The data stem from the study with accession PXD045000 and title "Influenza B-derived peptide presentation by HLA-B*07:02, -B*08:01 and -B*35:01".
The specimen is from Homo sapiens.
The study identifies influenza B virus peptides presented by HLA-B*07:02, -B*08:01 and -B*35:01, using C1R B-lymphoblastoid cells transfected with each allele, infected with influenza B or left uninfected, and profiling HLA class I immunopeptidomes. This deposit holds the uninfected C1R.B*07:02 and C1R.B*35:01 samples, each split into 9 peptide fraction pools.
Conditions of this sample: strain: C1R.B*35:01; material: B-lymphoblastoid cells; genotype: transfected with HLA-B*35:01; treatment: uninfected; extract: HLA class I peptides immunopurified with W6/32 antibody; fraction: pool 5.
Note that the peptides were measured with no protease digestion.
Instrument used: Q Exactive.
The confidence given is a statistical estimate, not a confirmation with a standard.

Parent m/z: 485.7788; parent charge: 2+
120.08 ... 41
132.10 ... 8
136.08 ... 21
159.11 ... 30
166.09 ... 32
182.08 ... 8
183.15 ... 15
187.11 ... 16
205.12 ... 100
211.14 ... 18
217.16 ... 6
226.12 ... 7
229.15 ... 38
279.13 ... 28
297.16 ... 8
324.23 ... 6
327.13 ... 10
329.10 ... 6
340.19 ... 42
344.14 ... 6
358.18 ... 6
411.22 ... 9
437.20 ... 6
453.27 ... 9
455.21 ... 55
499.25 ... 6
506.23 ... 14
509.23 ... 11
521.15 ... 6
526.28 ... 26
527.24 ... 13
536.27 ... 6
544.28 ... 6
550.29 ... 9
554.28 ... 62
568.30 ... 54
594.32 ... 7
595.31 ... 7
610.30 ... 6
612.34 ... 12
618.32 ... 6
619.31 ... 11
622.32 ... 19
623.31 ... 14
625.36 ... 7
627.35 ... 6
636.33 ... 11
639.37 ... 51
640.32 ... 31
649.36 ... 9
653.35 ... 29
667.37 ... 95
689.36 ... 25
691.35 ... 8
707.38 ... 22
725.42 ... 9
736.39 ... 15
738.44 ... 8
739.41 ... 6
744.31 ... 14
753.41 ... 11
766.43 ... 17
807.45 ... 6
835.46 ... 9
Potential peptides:
1. LPLEDVVSV, 99%
PTMs: none
Elemental formula: C44H75N9O15
Calculated monoisotopic mass: 969.5383 Da
Precursor error: +4.9 ppm
Explained intensity: 50%
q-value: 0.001
Precursor neutral mass: 969.543 Da
Residues whose order the peaks leave open: L1-P2, S8-V9
Fragment annotation: 205.12 is y2; 667.37 is b6; 554.28 is internal PLEDV; 455.21 is internal PLED; 568.30 is b5; 639.37 is a6; 340.19 is internal PLE; 653.35 is internal PLEDVV; 211.14 is b2; 766.43 is b7; 187.11 is y2-18; 183.15 is a2; 835.46 is b8-18; 550.29 is b5-18; 649.36 is b6-18; 453.27 is b4; 738.44 is a7; 324.23 is b3; 344.14 is internal EDV